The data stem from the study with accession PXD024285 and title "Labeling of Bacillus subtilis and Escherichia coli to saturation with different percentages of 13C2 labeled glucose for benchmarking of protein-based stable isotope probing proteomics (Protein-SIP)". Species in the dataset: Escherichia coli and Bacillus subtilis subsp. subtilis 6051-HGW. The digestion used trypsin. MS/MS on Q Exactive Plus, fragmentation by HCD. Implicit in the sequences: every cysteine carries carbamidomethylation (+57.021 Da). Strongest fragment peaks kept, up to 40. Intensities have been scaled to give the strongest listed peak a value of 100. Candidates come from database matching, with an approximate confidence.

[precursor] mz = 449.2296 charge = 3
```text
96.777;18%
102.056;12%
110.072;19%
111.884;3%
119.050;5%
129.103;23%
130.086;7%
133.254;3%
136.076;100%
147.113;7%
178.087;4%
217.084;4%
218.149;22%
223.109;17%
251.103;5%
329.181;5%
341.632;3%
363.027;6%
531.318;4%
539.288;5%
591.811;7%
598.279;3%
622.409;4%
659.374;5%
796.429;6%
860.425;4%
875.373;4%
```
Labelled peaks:
y1 147.113
y2 218.149
y5 531.318
y6 659.374
y7 796.429
y11++ 591.811
b2 251.103
y1-H2O 129.103
y1-NH3 130.086
y3-H2O 329.181
y10-H2O++ 539.288
a2 223.109
int(SE) 217.084
immonium E 102.056
immonium H 110.072
immonium Y 136.076
Proposed peptide: YSEGLHQAIEAK [confident, 99%]
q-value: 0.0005
Protein's organism: Bacillus subtilis
Neutral mass: 1344.667 Da
Order not fixed by the main ion series: E3-L5, A8-E10